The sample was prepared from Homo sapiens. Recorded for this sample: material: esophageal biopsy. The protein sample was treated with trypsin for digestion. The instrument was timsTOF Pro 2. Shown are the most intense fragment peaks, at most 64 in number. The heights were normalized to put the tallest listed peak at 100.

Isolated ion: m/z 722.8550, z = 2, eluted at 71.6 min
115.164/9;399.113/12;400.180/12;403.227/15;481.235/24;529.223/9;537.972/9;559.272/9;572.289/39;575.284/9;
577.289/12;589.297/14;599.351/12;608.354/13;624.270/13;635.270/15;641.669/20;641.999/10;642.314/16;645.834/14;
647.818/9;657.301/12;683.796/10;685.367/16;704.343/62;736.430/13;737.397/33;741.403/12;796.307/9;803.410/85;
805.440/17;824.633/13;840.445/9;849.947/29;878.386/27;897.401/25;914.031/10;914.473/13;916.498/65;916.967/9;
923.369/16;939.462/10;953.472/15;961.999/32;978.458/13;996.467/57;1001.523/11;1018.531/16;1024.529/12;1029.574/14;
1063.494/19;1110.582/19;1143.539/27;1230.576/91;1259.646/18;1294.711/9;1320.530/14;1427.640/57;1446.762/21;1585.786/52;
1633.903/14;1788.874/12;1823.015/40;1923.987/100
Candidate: ANDDIIVNW(ox)VNR
Probability: 0.35
Could also be: TLSFGSDLNYATR 0.15
Neutral mass: 1443.695 Da
Labelled peaks, assuming the first: 399.113 b4-NH3, 529.223 b5, 572.289 y4-H2O, 642.314 b6, 704.343 y5, 803.410 y6, 916.498 y7, 1029.574 y8, 1259.646 y10